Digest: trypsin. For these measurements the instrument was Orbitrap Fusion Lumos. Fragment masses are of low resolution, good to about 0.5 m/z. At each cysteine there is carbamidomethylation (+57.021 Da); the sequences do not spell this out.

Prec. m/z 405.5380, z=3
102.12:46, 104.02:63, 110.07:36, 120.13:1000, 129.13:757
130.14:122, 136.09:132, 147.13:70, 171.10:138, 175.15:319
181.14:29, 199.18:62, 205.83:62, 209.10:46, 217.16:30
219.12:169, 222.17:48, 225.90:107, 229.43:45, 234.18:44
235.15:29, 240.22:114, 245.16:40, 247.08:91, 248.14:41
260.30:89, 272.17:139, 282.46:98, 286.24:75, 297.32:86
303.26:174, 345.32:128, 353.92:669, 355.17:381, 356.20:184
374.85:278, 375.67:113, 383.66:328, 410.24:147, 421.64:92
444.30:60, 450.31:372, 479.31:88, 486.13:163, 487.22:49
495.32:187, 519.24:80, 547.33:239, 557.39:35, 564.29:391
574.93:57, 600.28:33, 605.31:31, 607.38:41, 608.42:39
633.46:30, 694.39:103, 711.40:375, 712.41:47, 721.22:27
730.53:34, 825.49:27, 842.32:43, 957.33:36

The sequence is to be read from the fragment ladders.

A precursor at m/z 405.5380 with charge 3+ means a neutral mass of 1213.592 Da.

The y-ion series, read from the C-terminus, with a start of 19.018 (water plus a proton):
y1 175.15: +156.13 = R
y2 303.26: +128.11 = K/Q
y3 450.31: +147.05 = F
y4 564.29: +113.98 = N
y5 711.40: +147.11 = F
y6 842.32: +130.92 = M
Beyond the last y ion, up to the whole peptide (MH+): 372.28 = a mass that would fit W + W

Sequence with mass gaps: [372.28 Da]MFNF(K/Q)R.

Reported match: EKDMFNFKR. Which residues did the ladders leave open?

- EKD: calculated 372.164, observed 372.28
Total: 1213.591 Da calculated, 1213.592 Da from the precursor.

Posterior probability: 99%
What each peak is: 175.15 y1+; 303.26 y2+; 450.31 y3+; 225.90 y3++; 564.29 y4+; 711.40 y5+; 842.32 y6+; 421.64 y6++; 479.31 y7++; 383.66 b6++; 286.24 y2-NH3+; 547.33 y4-NH3+; 694.39 y5-NH3+; 240.22 b2-H2O+; 355.17 b3-H2O+; 102.12 a1+; 104.02 Imm-M; 120.13 Imm-F; 712.41 y5+ M+1